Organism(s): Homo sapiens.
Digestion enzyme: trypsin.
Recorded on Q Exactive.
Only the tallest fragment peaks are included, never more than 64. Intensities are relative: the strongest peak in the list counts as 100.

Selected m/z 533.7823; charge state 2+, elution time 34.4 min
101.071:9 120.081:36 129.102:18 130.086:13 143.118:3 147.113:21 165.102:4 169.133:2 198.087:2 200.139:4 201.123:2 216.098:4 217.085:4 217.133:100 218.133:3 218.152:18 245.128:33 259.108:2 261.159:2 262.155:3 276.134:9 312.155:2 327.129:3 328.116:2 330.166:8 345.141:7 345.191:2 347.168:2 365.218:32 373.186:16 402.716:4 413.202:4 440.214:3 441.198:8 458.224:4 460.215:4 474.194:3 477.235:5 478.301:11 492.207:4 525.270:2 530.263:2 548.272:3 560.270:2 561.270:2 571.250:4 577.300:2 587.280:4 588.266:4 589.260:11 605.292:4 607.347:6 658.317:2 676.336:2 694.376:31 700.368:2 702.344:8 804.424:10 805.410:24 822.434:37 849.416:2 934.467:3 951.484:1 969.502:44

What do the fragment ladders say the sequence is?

Precursor at m/z 533.7823 and 2+, hence neutral mass 1065.550 Da.

y series, read from the C-terminus, beginning at water plus a proton (19.018):
y1 147.113: +128.095 = K
y2 218.152: +71.039 = A
y3 365.218: +147.066 = F
y4 478.301: +113.083 = L/I
y5 607.347: +129.046 = E
y6 694.376: +87.029 = S
y7 822.434: +128.058 = Q
y8 969.502: +147.068 = F
Interval from the last y ion to the full peptide (MH+): 97.06 = P

b ions: N-terminus first, starting mass one proton (1.007):
b2 245.128: +244.121 = a gap that could be F + P, or L/I + M
b3 373.186: +128.058 = Q
b4 460.215: +87.029 = S
b5 589.260: +129.045 = E
b6 702.344: +113.084 = L/I
b7 849.416: +147.072 = F
Final b -> MH+ less water: 199.13 = a gap that could be A + K

Sequence matched: PFQSEIFAK (theoretical mass 1065.549 Da). Caveat: nothing in these steps tells L from I.

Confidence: high
Ion assignments: 147.113: y1, 218.152: y2, 365.218: y3, 478.301: y4, 607.347: y5, 694.376: y6, 822.434: y7, 969.502: y8, 245.128: b2, 373.186: b3, 460.215: b4, 589.260: b5, 702.344: b6, 849.416: b7, 129.102: y1-H2O, 130.086: y1-NH3, 200.139: y2-H2O, 201.123: y2-NH3, 804.424: y7-H2O, 805.410: y7-NH3, 402.716: y7-H2O++, 951.484: y8-H2O, 571.250: b5-H2O, 217.133: a2, 345.191: a3, 561.270: a5, 525.270: p-NH3++, 198.087: internal QS-H2O, 216.098: internal QS, 261.159: internal IF, 276.134: internal FQ, 312.155: internal SEI-H2O, 327.129: internal QSE-H2O, 330.166: internal SEI, 345.141: internal QSE, 458.224: internal QSEI, 477.235: internal SEIF, 492.207: internal FQSE, 101.071: immonium Q, 120.081: immonium F